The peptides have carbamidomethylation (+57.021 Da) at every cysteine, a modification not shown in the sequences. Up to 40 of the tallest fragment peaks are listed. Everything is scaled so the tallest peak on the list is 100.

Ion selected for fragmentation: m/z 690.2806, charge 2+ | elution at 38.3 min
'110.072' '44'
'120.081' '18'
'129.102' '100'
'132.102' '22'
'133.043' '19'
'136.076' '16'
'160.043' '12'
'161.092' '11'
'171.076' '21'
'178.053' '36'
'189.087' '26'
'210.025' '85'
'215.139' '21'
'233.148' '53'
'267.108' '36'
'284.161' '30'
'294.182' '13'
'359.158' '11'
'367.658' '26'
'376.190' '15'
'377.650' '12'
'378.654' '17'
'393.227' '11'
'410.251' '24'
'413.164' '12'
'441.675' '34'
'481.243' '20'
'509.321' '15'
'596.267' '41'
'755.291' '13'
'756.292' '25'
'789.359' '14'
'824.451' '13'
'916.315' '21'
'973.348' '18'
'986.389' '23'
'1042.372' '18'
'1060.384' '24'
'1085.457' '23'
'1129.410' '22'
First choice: HETLDCCGSSTL (prob. 99%)
Calculated monoisotopic mass: 1378.5493 Da | Error: -1.9 ppm | Cleavages seen: 9 of 11 | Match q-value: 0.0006 | Protein: CD81 antigen (CD81, P60033) | Protein's organism: Homo sapiens | Precursor neutral mass: 1378.547 Da
What each peak is:
  132.10 y1
  233.15 y2
  267.11 b2
  481.24 b4
  596.27 b5
  756.29 b6
  378.65 b6++
  916.32 b7
  973.35 b8
  1060.38 b9
  215.14 y2-H2O
  1042.37 b9-H2O
  1129.41 b10-H2O
  110.07 immonium H
  133.04 immonium C(cam)

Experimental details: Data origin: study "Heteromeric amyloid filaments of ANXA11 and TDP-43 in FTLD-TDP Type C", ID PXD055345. Sample from Homo sapiens. Sample details: material: prefrontal cortex, sarkosyl-insoluble filament extract; clinical group: FTLD-TDP type C; extract: sarkosyl-insoluble, chymotrypsin digest; fraction: 1. Digest: chymotrypsin. Instrument: Q Exactive Plus (fragmentation by HCD).